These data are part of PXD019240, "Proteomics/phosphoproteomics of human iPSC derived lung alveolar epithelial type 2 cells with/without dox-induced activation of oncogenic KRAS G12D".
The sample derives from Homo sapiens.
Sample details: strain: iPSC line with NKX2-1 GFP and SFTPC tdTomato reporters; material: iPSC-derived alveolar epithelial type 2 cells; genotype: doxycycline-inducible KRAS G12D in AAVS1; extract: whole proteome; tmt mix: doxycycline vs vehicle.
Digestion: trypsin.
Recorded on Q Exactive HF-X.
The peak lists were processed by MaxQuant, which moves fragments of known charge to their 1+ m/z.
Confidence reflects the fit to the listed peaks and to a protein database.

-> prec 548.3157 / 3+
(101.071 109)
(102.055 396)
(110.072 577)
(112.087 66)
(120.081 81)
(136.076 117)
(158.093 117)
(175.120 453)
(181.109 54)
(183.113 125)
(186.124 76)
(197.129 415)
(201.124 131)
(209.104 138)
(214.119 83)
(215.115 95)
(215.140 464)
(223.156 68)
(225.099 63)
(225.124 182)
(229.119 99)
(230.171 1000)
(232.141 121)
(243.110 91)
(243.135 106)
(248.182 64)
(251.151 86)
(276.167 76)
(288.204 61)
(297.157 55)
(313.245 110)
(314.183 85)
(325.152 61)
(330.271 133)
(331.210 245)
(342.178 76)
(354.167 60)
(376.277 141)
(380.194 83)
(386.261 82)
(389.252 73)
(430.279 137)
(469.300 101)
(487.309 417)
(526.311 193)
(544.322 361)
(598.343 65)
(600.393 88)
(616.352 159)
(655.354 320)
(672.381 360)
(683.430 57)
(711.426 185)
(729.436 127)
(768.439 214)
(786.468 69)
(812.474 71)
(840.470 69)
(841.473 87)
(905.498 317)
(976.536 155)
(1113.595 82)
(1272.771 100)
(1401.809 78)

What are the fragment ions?
175.120 y(1) +R; 232.141 y(2) +G; 331.210 y(3) +V; 430.279 y(4) +V; 544.322 y(5) +N; 672.381 y(6) +Q; 243.135 b(2) +EL; 729.436 b(4) +EK[+229.1629]; 158.093 y(1)-NH3; 215.115 y(2)-NH3; 314.183 y(3)-NH3; 655.354 y(6)-NH3; 768.439 y(7)-NH3; 225.124 b(2)-H2O; 354.167 b(3)-H2O; 711.426 b(4)-H2O; 840.470 b(5)-H2O; 102.055 a(1); 215.140 a(2); 342.178 int QNV; 598.343 int EK[+229.1629]E-H2O; 600.393 int LEK[+229.1629]; 616.352 int EK[+229.1629]E; 101.071 immonium Q; 112.087 immonium R-NH3; 230.171 intact tag

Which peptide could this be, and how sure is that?
ELEK[+229.1629]ELQNVVGR, near certain, 99%